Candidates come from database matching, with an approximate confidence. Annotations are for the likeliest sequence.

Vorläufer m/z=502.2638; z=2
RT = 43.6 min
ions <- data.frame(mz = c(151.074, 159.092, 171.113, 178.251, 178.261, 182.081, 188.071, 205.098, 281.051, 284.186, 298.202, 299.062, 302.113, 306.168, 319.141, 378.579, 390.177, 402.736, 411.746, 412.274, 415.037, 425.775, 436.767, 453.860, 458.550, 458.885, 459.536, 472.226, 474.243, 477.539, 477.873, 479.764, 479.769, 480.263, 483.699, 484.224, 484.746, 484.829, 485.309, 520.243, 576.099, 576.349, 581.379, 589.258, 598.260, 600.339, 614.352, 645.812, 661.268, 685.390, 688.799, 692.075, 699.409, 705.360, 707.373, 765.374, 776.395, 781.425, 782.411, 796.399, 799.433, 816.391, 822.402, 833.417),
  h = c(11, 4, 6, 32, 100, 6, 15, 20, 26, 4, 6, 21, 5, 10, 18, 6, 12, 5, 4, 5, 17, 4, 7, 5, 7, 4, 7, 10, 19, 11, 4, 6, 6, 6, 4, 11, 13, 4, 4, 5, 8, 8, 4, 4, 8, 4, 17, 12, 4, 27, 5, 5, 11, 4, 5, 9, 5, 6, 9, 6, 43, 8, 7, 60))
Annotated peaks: 205.098 y1 +W, 319.141 y2 +N, 390.177 y3 +A, 833.417 y7, 171.113 b2 +AV, 614.352 b6, 685.390 b7 +A, 799.433 b8 +N, 302.113 y2-17, 816.391 y7-17, 781.425 b8-18, 782.411 b8-17, 159.092 imm(W)
First choice: AVSKDIANW
Reliability: firm, 99%
Other contenders: none
PTMs: none | Molecular formula: C45H70N12O14 | Calculated monoisotopic mass: 1002.5134 Da | Precursor mass error: -0.4 ppm | Matched intensity: 31% | Backbone bonds with an ion: 4 of 8 | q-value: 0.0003 | Protein match: Pre-mRNA-processing factor 6 (PRPF6, O94906) | Location: 914-922 | Taxon: Homo sapiens | Measured neutral mass: 1002.513 Da | Stretches of unproven order: A1-V2, S3-I6

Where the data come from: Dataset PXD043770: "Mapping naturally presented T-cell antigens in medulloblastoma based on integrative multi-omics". Derived from Homo sapiens. Sample conditions: material: brain tumor tissue; clinical group: medulloblastoma; extract: HLA class I immunoprecipitation (W6/32). The analysis was done without digesting the sample with a protease. The spectra come from Orbitrap Fusion Lumos, and fragmentation was by CID.